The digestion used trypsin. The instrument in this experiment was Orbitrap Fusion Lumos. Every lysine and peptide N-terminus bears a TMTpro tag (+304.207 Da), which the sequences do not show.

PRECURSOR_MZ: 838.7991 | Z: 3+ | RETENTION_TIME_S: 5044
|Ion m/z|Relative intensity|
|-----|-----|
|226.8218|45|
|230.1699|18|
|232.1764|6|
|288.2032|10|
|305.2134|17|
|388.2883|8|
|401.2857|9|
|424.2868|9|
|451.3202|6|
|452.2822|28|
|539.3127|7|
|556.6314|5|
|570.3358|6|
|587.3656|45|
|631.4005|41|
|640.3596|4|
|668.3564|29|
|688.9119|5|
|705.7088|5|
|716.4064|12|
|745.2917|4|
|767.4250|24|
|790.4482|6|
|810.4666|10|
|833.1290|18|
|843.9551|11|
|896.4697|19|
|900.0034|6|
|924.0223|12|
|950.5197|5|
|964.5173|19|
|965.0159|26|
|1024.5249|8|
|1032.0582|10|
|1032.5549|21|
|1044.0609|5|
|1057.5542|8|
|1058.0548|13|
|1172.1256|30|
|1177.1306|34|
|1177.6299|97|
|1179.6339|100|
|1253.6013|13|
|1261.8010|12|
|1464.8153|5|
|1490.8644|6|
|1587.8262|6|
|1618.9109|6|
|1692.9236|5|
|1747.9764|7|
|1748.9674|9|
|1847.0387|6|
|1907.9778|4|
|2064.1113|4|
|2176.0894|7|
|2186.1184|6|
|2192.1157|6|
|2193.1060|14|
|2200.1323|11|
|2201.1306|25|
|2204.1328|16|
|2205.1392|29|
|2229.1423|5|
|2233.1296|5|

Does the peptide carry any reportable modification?
No, there is none to report.

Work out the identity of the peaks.
288.20 is y2 +IR; 401.29 is y3 +L; 587.37 is y4 +W; 716.41 is y5 +E; 1261.80 is y7 +KL; 631.40 is y7(2+); 688.91 is y8(2+) +D; 1490.86 is y9 +N; 1618.91 is y10 +Q; 1747.98 is y11 +E; 1847.04 is y12 +V; 924.02 is y12(2+); 1032.06 is y14(2+) +SE; 452.28 is b1 +F; 539.31 is b2 +S; 668.36 is b3 +E; 767.43 is b4 +V; 896.47 is b5 +E; 1024.52 is b6 +Q; 1253.60 is b8 +ND; 900.00 is b10(2+) +KL; 964.52 is b11(2+) +E; 1057.55 is b12(2+) +W; 570.34 is y4-NH3; 424.29 is a1; 640.36 is a3; 833.13 is prec-NH3(3+); 305.21 is cleaved tag; 965.02 is b11(2+) iso1; 1032.55 is y14(2+) iso1; 1058.05 is b12(2+) iso1; 1748.97 is y11 iso1

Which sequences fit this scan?
FSEVEQNDKLEWLIR 99%

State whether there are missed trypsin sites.
Cleavage was missed after K9, for a total of 1.

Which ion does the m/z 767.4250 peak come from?
The signal at m/z 767.4250 corresponds to b4, namely the first 4 residues (FSEV), charge 1+.